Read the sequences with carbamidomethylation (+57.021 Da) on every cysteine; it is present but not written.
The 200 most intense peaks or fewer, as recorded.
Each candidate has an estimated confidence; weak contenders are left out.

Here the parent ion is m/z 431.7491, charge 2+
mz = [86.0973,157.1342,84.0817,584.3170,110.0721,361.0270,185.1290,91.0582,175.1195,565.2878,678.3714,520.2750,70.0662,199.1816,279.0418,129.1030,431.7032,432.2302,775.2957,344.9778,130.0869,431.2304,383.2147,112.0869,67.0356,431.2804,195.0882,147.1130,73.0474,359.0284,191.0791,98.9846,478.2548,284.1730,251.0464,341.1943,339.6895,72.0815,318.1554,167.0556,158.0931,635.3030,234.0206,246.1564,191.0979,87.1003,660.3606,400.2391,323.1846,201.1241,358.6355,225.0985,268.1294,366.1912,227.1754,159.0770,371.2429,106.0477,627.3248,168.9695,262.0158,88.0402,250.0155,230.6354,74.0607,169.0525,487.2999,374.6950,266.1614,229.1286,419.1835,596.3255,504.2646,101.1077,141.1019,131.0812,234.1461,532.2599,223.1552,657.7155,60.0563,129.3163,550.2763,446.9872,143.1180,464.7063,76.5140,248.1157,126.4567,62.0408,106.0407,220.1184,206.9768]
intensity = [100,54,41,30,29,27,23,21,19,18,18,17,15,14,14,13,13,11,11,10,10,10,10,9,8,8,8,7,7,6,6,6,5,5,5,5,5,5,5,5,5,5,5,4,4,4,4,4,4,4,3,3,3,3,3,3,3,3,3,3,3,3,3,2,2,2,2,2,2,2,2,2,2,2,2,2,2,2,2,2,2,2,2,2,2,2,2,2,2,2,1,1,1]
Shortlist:
- ALLSHGHK	99%
Modifications: none; Calculated mass: 861.4821 Da; Precursor error: +1.8 ppm; Share of listed intensity explained: 46%; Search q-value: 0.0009; Taxon: Streptomyces rimosus; Neutral mass: 861.484 Da; Order not fixed by the main ion series: A1-L2
Identified fragments: 147.1130 y1, 284.1730 y2, 341.1943 y3, 478.2548 y4, 565.2878 y5, 678.3714 y6, 339.6895 y6(2+), 185.1290 b2, 129.1030 y1-H2O, 130.0869 y1-NH3, 266.1614 y2-H2O, 323.1846 y3-H2O, 660.3606 y6-H2O, 157.1342 a2, 419.1835 int(SHGH), 84.0817 imm. K-NH3, 86.0973 imm. L/I, 101.1077 imm. K, 110.0721 imm. H, 87.1003 imm. L/I M+1

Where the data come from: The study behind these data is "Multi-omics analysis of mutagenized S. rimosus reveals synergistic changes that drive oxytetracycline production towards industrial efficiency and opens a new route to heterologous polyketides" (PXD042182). The sample was sourced from Streptomyces rimosus subsp. rimosus. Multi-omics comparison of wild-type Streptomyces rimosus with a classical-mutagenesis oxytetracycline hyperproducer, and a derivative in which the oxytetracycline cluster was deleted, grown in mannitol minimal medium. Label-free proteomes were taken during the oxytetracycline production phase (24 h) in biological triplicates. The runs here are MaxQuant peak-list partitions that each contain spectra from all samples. Proteins were cut into peptides with trypsin. Which instrument? Q Exactive HF. Peaks come from MaxQuant's processed lists, in which most multiply charged fragments are given as 1+.